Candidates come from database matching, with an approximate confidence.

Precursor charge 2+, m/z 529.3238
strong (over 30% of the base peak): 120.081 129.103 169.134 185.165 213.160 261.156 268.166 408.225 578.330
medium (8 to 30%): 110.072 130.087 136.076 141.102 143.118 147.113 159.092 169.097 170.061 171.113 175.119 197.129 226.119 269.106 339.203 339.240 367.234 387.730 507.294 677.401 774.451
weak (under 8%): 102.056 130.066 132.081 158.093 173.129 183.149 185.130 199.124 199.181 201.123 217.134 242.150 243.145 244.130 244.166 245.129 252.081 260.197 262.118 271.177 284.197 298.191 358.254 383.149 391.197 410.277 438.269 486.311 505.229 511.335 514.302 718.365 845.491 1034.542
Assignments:
- y_1 +K, 147.11
- y_2 +N, 261.16
- y_3 +F, 408.23
- y_4 +V, 507.29
- y_5 +A, 578.33
- y_6 +V, 677.40
- y_6++, 339.20
- y_7 +P, 774.45
- y_7++, 387.73
- y_8 +A, 845.49
- b_2 +VL, 213.16
- b_3 +A, 284.20
- y_1-H2O, 129.10
- y_1-NH3, 130.09
- y_2-H2O, 243.15
- y_2-NH3, 244.13
- y_3-NH3, 391.20
- a_2, 185.17
- AP-CO internal, 141.10
- VA-CO internal, 143.12
- AP internal, 169.10
- PV-CO internal, 169.13
- VA internal, 171.11
- LA internal, 185.13
- PV internal, 197.13
- FN internal, 262.12
- APV internal, 268.17
- PVAV internal, 367.23
- PVAVF internal, 514.30
- Imm-F, 120.08
Putative peptide: VLAPVAVFNK
Estimated confidence: confident
Mods: none | Intensity explained: 74% | Cleavages seen: 8 of 9 | Protein: Eukaryotic translation initiation factor 5B (NCU05270, Q7S829) | Protein positions: 971-980 | Residues the ladder does not order: V1-L2

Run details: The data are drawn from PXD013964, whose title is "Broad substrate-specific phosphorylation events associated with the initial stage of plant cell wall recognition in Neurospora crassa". Taxon: Neurospora crassa. Sample conditions: strain: FGSC 2489; genotype: wild type; medium: Vogel's salts, pre-grown on 2% sucrose; treatment: D-galacturonic acid + L-rhamnose; dose: 1 mM each; time: 2 minute. The proteins underwent trypsin digestion. Spectra from Q Exactive.